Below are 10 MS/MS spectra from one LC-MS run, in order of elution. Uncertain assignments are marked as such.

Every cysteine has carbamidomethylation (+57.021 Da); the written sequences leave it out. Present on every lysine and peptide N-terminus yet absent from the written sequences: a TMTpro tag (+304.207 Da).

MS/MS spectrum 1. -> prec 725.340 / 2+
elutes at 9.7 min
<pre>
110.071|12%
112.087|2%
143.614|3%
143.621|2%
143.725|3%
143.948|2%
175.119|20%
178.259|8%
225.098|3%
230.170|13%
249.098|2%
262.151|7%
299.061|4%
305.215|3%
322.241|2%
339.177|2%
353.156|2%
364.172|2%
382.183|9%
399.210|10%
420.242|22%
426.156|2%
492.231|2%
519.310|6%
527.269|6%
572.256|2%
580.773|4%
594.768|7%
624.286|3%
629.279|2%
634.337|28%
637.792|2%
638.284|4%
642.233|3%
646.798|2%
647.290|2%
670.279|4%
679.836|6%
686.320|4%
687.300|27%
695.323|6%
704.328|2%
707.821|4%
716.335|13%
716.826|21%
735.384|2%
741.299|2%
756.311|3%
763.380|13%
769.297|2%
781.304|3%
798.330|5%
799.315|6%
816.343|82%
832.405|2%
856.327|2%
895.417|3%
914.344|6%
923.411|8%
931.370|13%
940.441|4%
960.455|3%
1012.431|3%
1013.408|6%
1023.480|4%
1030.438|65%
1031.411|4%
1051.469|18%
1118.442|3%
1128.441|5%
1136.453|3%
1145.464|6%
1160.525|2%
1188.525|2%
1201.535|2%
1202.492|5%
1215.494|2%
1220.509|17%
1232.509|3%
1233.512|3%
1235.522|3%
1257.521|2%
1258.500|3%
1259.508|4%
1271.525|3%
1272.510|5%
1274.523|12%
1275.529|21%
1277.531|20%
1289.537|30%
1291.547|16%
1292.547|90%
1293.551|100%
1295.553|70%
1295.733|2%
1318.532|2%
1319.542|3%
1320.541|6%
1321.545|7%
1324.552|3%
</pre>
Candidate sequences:
- DVDECQHSR [99%]
What each peak is: 175.119 -> y1, 262.151 -> y2, 399.210 -> y3, 527.269 -> y4, 687.300 -> y5, 816.343 -> y6, 931.370 -> y7, 1030.438 -> y8, 420.242 -> b1, 519.310 -> b2, 634.337 -> b3, 763.380 -> b4, 923.411 -> b5, 1051.469 -> b6, 1188.525 -> b7, 594.768 -> b7++, 638.284 -> b8++, 382.183 -> y3-NH3, 670.279 -> y5-NH3, 798.330 -> y6-H2O, 799.315 -> y6-NH3, 914.344 -> y7-NH3, 1012.431 -> y8-H2O, 1013.408 -> y8-NH3, 629.279 -> b8-H2O++, 735.384 -> a4, 895.417 -> a5, 1023.480 -> a6, 716.335 -> p-H2O++, 716.826 -> p-NH3++, 225.098 -> int(HS), 353.156 -> int(QHS), 426.156 -> int(CQH), 110.071 -> immonium H, 112.087 -> immonium R-NH3, 305.215 -> intact tag

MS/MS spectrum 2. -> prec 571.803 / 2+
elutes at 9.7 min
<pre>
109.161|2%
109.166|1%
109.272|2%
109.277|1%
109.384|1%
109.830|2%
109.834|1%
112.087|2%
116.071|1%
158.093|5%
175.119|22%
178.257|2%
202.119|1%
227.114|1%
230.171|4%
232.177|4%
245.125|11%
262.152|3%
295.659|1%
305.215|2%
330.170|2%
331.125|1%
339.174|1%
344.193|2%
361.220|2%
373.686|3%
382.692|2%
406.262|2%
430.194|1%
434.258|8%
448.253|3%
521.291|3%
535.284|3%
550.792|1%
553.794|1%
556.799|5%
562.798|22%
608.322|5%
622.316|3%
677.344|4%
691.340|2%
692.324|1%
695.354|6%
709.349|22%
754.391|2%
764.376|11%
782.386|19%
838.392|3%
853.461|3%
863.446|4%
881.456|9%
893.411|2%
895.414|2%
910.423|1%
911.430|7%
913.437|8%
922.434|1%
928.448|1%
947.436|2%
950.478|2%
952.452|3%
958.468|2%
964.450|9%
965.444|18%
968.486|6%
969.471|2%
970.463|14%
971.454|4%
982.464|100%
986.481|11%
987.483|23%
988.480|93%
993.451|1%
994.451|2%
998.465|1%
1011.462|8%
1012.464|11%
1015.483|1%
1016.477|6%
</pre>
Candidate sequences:
- ESSSSVSR [99%]
What each peak is: 175.119 -> y1, 262.152 -> y2, 361.220 -> y3, 448.253 -> y4, 535.284 -> y5, 622.316 -> y6, 709.349 -> y7, 434.258 -> b1, 521.291 -> b2, 608.322 -> b3, 695.354 -> b4, 782.386 -> b5, 881.456 -> b6, 968.486 -> b7, 158.093 -> y1-NH3, 245.125 -> y2-NH3, 344.193 -> y3-NH3, 691.340 -> y7-H2O, 692.324 -> y7-NH3, 677.344 -> b4-H2O, 764.376 -> b5-H2O, 863.446 -> b6-H2O, 950.478 -> b7-H2O, 406.262 -> a1, 754.391 -> a5, 853.461 -> a6, 562.798 -> p-H2O++, 112.087 -> immonium R-NH3, 305.215 -> intact tag

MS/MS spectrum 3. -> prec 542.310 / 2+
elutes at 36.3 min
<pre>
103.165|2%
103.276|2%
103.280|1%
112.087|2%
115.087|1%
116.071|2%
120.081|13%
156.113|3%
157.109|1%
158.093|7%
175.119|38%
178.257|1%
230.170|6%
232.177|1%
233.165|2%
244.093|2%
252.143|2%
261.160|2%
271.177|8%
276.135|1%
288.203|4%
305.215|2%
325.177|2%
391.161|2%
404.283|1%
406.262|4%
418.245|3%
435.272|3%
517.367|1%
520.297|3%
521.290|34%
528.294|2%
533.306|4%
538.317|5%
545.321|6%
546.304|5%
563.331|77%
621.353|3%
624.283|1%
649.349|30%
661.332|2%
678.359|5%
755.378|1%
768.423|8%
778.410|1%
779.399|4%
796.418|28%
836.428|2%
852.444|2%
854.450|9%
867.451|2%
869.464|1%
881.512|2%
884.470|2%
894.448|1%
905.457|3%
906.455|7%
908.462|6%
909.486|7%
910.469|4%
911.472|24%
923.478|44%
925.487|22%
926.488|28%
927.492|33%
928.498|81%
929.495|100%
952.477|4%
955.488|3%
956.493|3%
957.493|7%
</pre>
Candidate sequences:
- TDFAGLR [70%]
What each peak is: 175.119 -> y1, 288.203 -> y2, 563.331 -> y5, 678.359 -> y6, 406.262 -> b1, 521.290 -> b2, 796.418 -> b5, 157.109 -> y1-H2O, 158.093 -> y1-NH3, 271.177 -> y2-NH3, 546.304 -> y5-NH3, 661.332 -> y6-NH3, 778.410 -> b5-H2O, 768.423 -> a5, 533.306 -> p-H2O++, 276.135 -> int(FAG), 391.161 -> int(DFAG), 112.087 -> immonium R-NH3, 120.081 -> immonium F, 305.215 -> intact tag

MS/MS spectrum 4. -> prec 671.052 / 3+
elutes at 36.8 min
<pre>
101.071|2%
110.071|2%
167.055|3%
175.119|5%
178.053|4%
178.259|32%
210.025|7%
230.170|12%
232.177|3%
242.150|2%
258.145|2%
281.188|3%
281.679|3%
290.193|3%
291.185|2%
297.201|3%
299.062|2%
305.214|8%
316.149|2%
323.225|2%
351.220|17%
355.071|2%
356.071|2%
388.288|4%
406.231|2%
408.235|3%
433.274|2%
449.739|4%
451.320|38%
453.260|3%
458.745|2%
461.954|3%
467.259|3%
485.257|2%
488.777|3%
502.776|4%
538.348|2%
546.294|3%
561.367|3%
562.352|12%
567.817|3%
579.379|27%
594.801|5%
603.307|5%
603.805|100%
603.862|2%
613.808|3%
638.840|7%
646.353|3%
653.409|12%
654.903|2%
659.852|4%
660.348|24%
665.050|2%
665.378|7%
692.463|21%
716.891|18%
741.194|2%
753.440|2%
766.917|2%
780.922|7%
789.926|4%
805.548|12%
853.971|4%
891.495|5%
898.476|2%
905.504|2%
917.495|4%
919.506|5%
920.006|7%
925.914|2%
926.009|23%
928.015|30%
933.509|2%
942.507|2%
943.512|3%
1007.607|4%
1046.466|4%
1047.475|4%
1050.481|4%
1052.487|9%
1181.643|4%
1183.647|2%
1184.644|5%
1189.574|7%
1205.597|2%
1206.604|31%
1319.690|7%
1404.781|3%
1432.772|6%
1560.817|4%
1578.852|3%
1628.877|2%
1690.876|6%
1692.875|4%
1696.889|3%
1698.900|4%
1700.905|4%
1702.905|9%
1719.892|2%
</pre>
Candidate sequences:
- QRENTASDILQK [99%]
What each peak is: 451.320 -> y1, 579.379 -> y2, 290.193 -> y2++, 692.463 -> y3, 805.548 -> y4, 1007.607 -> y6, 433.274 -> b1, 933.509 -> b5, 467.259 -> b5++, 502.776 -> b6++, 546.294 -> b7++, 1206.604 -> b8, 603.805 -> b8++, 1319.690 -> b9, 660.348 -> b9++, 1432.772 -> b10, 716.891 -> b10++, 780.922 -> b11++, 561.367 -> y2-H2O, 562.352 -> y2-NH3, 281.679 -> y2-NH3++, 458.745 -> b5-NH3++, 1189.574 -> b8-NH3, 594.801 -> b8-H2O++, 1404.781 -> a10, 665.050 -> p-H2O+++, 665.378 -> p-NH3+++, 242.150 -> int(LQ), 316.149 -> int(SDI), 101.071 -> immonium Q, 305.214 -> intact tag

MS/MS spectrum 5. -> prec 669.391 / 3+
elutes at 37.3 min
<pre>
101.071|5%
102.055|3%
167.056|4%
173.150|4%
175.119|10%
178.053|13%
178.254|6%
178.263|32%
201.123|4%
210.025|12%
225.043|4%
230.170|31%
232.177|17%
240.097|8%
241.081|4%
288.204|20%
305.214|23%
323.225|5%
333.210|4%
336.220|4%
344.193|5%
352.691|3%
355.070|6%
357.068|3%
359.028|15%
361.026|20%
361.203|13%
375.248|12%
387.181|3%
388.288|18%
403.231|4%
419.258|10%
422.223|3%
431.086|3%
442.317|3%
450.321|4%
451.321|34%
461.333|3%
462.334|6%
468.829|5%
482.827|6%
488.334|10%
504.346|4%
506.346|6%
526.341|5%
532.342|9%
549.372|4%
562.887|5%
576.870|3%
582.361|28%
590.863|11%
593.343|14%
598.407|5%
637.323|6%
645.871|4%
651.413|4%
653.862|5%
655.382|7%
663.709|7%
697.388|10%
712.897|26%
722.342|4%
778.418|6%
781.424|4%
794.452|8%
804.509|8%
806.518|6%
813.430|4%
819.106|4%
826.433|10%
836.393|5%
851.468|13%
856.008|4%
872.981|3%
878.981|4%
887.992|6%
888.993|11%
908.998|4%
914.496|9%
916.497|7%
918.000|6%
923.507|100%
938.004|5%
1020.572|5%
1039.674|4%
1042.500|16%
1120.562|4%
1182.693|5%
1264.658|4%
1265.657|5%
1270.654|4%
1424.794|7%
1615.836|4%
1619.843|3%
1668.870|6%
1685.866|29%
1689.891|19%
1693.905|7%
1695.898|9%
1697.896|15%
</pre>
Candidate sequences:
- NLKSEEDMK [90%]
What each peak is: 451.321 -> y1, 582.361 -> y2, 697.388 -> y3, 826.433 -> y4, 1042.500 -> y6, 794.452 -> y8++, 419.258 -> b1, 532.342 -> b2, 482.827 -> b3++, 526.341 -> b4++, 590.863 -> b5++, 655.382 -> b6++, 1424.794 -> b7, 712.897 -> b7++, 778.418 -> b8++, 504.346 -> a2, 663.709 -> p-NH3+++, 102.055 -> immonium E, 305.214 -> intact tag

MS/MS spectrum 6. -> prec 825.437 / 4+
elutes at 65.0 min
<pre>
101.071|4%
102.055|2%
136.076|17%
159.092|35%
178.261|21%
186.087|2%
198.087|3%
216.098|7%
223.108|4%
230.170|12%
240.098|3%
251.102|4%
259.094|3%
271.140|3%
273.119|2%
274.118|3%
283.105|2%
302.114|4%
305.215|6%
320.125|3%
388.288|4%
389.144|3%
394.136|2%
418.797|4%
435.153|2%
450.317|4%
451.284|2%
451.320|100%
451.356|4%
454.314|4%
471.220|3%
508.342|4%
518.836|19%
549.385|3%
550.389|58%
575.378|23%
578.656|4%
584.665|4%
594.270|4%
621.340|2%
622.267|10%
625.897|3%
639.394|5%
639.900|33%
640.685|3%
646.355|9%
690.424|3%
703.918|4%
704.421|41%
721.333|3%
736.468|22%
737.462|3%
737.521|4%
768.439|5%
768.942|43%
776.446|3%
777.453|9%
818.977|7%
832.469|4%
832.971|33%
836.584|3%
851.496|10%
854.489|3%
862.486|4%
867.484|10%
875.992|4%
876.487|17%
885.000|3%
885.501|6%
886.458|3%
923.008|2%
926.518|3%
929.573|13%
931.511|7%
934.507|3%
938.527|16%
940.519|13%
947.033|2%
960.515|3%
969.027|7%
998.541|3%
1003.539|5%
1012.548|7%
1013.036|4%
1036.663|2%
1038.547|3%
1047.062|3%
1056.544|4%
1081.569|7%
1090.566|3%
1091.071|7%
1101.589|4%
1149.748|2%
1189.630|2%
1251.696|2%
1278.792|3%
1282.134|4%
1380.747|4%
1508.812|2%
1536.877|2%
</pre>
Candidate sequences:
- KVAELEEEQSQGSSSYSDWVK [99%]
What each peak is: 451.320 -> y1, 550.389 -> y2, 736.468 -> y3, 851.496 -> y4, 938.527 -> y5, 1101.589 -> y6, 737.521 -> b1, 836.584 -> b2, 418.797 -> b2++, 454.314 -> b3++, 1036.663 -> b4, 518.836 -> b4++, 1149.748 -> b5, 575.378 -> b5++, 1278.792 -> b6, 639.900 -> b6++, 704.421 -> b7++, 1536.877 -> b8, 768.942 -> b8++, 832.971 -> b9++, 876.487 -> b10++, 940.519 -> b11++, 969.027 -> b12++, 1012.548 -> b13++, 1282.134 -> b18++, 867.484 -> b10-H2O++, 931.511 -> b11-H2O++, 960.515 -> b12-NH3++, 1003.539 -> b13-H2O++, 1047.062 -> b14-H2O++, 1090.566 -> b15-H2O++, 1091.071 -> b15-NH3++, 186.087 -> int(QG), 198.087 -> int(QS-H2O), 216.098 -> int(QS), 223.108 -> int(SY-CO), 251.102 -> int(SY), 259.094 -> int(EE), 273.119 -> int(SQG), 274.118 -> int(DW-CO), 302.114 -> int(DW), 389.144 -> int(SDW), 101.071 -> immonium Q, 102.055 -> immonium E, 136.076 -> immonium Y, 159.092 -> immonium W, 305.215 -> intact tag

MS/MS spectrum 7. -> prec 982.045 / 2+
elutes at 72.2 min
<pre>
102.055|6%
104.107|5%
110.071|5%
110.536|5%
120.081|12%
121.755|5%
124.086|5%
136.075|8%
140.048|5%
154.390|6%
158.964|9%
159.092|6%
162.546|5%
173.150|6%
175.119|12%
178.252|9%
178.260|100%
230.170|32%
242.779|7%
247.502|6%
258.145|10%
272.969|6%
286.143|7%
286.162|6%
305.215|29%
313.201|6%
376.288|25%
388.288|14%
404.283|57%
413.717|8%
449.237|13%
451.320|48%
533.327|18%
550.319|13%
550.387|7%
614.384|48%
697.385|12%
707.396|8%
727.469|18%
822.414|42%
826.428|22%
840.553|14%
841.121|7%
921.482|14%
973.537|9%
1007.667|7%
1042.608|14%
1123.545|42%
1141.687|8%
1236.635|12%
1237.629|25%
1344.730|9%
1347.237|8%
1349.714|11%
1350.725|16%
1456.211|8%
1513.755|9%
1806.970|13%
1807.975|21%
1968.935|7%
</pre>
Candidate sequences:
- VESSDVSDLLYK [99%]
What each peak is: 451.320 -> y1, 614.384 -> y2, 727.469 -> y3, 840.553 -> y4, 1042.608 -> y6, 1141.687 -> y7, 404.283 -> b1, 533.327 -> b2, 707.396 -> b4, 822.414 -> b5, 921.482 -> b6, 1123.545 -> b8, 1236.635 -> b9, 1349.714 -> b10, 376.288 -> a1, 973.537 -> p-NH3++, 102.055 -> immonium E, 136.075 -> immonium Y, 305.215 -> intact tag, 1350.725 -> b10 isotope

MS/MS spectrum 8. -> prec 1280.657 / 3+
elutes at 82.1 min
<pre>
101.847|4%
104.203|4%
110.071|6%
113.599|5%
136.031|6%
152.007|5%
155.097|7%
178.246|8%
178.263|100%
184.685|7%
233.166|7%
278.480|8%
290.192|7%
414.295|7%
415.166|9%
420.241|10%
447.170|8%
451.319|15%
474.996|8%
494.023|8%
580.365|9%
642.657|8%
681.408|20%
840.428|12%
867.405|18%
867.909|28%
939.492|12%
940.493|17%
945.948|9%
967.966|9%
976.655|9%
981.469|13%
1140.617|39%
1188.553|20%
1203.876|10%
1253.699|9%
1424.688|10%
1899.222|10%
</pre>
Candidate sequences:
- DCFIVYQGHHGDVGAPMADVILPGAAYTEK [90%]
What each peak is: 451.319 -> y1, 580.365 -> y2, 681.408 -> y3, 1140.617 -> y8, 1253.699 -> y9, 940.493 -> y15++, 420.241 -> b1, 840.428 -> b4, 939.492 -> b5, 1424.688 -> b9, 867.405 -> b12++, 415.166 -> int(PMAD), 447.170 -> int(HHGD), 110.071 -> immonium H, 867.909 -> b12++ isotope

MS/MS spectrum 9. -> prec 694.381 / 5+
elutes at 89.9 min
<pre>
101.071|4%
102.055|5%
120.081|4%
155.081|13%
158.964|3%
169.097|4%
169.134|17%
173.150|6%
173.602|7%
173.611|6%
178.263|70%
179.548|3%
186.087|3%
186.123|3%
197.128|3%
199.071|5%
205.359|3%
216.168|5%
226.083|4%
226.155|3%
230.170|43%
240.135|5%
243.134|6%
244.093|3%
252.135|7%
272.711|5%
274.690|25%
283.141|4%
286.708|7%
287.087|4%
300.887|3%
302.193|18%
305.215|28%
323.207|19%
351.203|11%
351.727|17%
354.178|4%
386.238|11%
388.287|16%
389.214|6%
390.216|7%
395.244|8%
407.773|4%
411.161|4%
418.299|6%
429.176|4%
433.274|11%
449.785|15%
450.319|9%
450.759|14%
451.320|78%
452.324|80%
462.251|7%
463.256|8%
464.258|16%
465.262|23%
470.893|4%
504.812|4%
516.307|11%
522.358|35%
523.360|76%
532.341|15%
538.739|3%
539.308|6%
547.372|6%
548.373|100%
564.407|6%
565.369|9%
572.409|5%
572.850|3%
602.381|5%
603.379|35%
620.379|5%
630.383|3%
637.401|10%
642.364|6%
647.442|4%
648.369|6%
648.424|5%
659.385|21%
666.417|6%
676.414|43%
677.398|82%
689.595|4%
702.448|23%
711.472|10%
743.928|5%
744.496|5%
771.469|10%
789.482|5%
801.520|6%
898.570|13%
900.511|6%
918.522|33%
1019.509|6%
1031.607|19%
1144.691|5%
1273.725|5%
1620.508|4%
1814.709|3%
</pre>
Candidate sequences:
- QVAVSELLENVGQVNEQDGGAQPGPVPK [99%]
What each peak is: 451.320 -> y1, 548.373 -> y2, 274.690 -> y2++, 647.442 -> y3, 744.496 -> y4, 801.520 -> y5, 898.570 -> y6, 449.785 -> y6++, 433.274 -> b1, 532.341 -> b2, 603.379 -> b3, 702.448 -> b4, 789.482 -> b5, 918.522 -> b6, 1031.607 -> b7, 1144.691 -> b8, 1273.725 -> b9, 771.469 -> b5-H2O, 900.511 -> b6-H2O, 186.087 -> int(GGA), 252.135 -> int(PGP), 283.141 -> int(QPG), 351.203 -> int(PGPV), 354.178 -> int(GAQP), 101.071 -> immonium Q, 102.055 -> immonium E, 305.215 -> intact tag

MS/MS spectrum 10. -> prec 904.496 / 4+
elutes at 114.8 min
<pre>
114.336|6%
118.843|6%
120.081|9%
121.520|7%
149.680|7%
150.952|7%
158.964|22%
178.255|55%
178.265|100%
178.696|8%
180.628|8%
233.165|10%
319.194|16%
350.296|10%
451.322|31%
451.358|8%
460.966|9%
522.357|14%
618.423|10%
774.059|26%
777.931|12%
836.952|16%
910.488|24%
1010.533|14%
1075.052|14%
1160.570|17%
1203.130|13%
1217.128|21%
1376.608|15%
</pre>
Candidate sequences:
- DVTYEEAKQFAEENGLLFLEASAK [90%]
What each peak is: 451.322 -> y1, 522.357 -> y2, 836.952 -> b9++, 910.488 -> b10++, 1010.533 -> b12++, 1075.052 -> b13++, 1160.570 -> b15++, 1217.128 -> b16++, 120.081 -> immonium F

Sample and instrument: Sampled organism(s): Mus musculus. Conditions of this sample: material: heart. Peptides were produced with trypsin as the protease. Acquisition details: instrument Orbitrap Fusion Lumos, fragmentation HCD.